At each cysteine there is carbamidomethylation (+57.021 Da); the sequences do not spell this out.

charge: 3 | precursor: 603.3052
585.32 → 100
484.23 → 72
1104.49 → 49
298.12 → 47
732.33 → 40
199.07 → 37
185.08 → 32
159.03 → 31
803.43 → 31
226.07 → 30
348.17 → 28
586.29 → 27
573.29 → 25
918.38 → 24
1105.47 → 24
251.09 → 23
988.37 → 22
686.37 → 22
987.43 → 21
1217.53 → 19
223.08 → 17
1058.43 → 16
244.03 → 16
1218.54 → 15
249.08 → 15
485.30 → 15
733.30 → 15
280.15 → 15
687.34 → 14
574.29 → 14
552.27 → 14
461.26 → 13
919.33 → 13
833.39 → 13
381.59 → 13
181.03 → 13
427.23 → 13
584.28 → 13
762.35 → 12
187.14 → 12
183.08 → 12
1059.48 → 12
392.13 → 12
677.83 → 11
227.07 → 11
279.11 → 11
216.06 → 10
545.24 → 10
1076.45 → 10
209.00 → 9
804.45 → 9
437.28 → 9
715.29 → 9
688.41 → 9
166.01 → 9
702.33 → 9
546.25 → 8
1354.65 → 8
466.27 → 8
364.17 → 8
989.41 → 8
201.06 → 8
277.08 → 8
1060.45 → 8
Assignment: ENPIHIWDAFTGELR(+10.01), 0.99
Modified residues: a heavy SILAC label on R15
Elemental formula: C76[13C]6H120N18[15N]4O24
Mass error: +0.5 ppm
Matched intensity: 64%
Bond coverage: 12 of 14
Protein match: Telomerase Cajal body protein 1 (WRAP53, Q9BUR4)
Taxon: Homo sapiens
Order taken from the database: E1-N2, P3-I4
Marked peaks:
| m/z | ion |
|---|---|
| 159.03 | immonium W |
| 185.08 | y1 |
| 216.06 | a2 |
| 226.07 | b2-H2O |
| 244.03 | b2 |
| 280.15 | y2-H2O |
| 298.12 | y2 |
| 427.23 | y3 |
| 484.23 | y4 |
| 485.30 | y4 M+1 |
| 573.29 | b5-H2O |
| 585.32 | y5 |
| 586.29 | y5 M+1 |
| 677.83 | y11++ |
| 686.37 | b6-H2O |
| 715.29 | y6-NH3 |
| 732.33 | y6 |
| 733.30 | y6 M+1 |
| 803.43 | y7 |
| 804.45 | y7 M+1 |
| 918.38 | y8 |
| 919.33 | y8 M+1 |
| 987.43 | b8-H2O |
| 1058.43 | b9-H2O |
| 1059.48 | b9-H2O M+1 |
| 1076.45 | b9 |
| 1104.49 | y9 |
| 1105.47 | y9 M+1 |
| 1217.53 | y10 |
| 1218.54 | y10 M+1 |
| 1354.65 | y11 |

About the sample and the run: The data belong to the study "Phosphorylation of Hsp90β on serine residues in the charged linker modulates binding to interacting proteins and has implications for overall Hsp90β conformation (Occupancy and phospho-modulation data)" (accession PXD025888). The sample comes from Homo sapiens. Acquisition was done on Orbitrap Fusion. Fragments were measured at unit resolution, so match them within 0.5 m/z.